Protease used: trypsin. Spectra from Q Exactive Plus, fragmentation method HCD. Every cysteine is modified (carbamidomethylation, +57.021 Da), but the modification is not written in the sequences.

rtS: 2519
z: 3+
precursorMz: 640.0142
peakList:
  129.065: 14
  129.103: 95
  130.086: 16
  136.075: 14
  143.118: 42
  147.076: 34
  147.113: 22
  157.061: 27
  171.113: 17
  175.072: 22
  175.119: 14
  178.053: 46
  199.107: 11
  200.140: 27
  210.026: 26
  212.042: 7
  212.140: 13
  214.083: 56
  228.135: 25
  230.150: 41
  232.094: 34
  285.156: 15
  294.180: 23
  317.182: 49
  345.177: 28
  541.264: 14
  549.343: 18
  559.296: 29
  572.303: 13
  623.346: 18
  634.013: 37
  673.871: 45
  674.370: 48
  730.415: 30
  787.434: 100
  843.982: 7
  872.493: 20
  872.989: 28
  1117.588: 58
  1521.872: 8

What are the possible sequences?
SSGINITKPEGDGIAALFK
P(correct): 0.99

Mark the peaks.
129.103 -> y1-18 | 130.086 -> y1-17 | 143.118 -> internal GI-28 | 147.076 -> a2 | 147.113 -> y1 | 157.061 -> b2-18 | 171.113 -> internal GI | 175.072 -> b2 | 200.140 -> internal IN-28 | 212.140 -> internal TK-18 | 214.083 -> b3-18 | 228.135 -> internal IN | 230.150 -> internal TK | 232.094 -> b3 | 285.156 -> internal GIN | 294.180 -> y2 | 317.182 -> a4 | 345.177 -> b4 | 549.343 -> y5 | 559.296 -> y11^2+ | 572.303 -> b6 | 623.346 -> y12^2+ | 634.013 -> precursor-18^3+ | 673.871 -> y13^2+ | 674.370 -> y13^2+ 13C | 730.415 -> y14^2+ | 787.434 -> y15^2+ | 843.982 -> y16^2+ | 872.493 -> y17^2+ | 872.989 -> y17^2+ 13C | 1117.588 -> y11

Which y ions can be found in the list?
y1, y2, y5, y11, y12, y13, y14, y15, y16 and y17.

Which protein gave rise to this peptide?
Profilin-1 (proA, P26199), residues 33 to 51.